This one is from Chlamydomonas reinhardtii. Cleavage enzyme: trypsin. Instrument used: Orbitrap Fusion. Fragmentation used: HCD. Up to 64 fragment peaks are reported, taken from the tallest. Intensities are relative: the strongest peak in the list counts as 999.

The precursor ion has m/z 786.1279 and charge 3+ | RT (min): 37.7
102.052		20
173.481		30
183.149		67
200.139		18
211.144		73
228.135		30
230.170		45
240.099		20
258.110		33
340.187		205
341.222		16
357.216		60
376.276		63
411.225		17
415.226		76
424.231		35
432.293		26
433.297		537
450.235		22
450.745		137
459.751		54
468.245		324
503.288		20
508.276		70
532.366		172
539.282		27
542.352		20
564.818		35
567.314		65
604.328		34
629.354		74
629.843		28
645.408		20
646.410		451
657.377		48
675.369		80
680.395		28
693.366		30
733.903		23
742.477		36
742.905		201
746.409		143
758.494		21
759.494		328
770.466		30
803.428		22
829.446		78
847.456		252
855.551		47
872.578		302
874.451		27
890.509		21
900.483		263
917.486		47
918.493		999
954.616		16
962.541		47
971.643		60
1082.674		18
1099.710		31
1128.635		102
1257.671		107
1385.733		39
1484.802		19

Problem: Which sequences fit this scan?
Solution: (tmt)-C(cam)ITAATAPLEQVLLNVGK(tmt)
P(correct): 99%

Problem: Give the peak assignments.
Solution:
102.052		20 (?)
173.481		30 (?)
183.149		67 (int(PL-CO))
200.139		18 (int(QV-CO))
211.144		73 (int(PL))
228.135		30 (int(QV))
230.170		45 (whole tag)
240.099		20 (int(EQ-H2O))
258.110		33 (int(EQ))
340.187		205 (int(PLE))
341.222		16 (int(QVL))
357.216		60 (int(ITAA))
376.276		63 (y1)
411.225		17 (int(APLE))
415.226		76 (?)
424.231		35 (?)
432.293		26 (?)
433.297		537 (y2)
450.235		22 (?)
450.745		137 (?)
459.751		54 (?)
468.245		324 (int(PLEQ))
503.288		20 (b2)
508.276		70 (?)
532.366		172 (y3)
539.282		27 (?)
542.352		20 (?)
564.818		35 (?)
567.314		65 (int(PLEQV))
604.328		34 (b3)
629.354		74 (?)
629.843		28 (?)
645.408		20 (?)
646.410		451 (y4)
657.377		48 (?)
675.369		80 (b4)
680.395		28 (int(PLEQVL))
693.366		30 (?)
733.903		23 (?)
742.477		36 (?)
742.905		201 (?)
746.409		143 (b5)
758.494		21 (?)
759.494		328 (y5)
770.466		30 (?)
803.428		22 (?)
829.446		78 (b6-H2O)
847.456		252 (b6)
855.551		47 (y6-NH3)
872.578		302 (y6)
874.451		27 (?)
890.509		21 (?)
900.483		263 (b7-H2O)
917.486		47 (?)
918.493		999 (b7)
954.616		16 (y7-NH3)
962.541		47 (?)
971.643		60 (y7)
1082.674		18 (y8-NH3)
1099.710		31 (y8)
1128.635		102 (b9)
1257.671		107 (b10)
1385.733		39 (b11)
1484.802		19 (b12)

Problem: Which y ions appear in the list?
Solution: y1, y2, y3, y4, y5, y6, y7 and y8.

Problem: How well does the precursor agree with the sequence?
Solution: Calculated m/z 786.1273 implies an error of +0.7 ppm.

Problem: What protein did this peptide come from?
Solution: Pherophorin domain-containing protein (CHLRE_11g483351v5, A0A2K3D8X3), residues 131 to 148.

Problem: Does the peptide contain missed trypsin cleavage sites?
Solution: Missed sites: 0.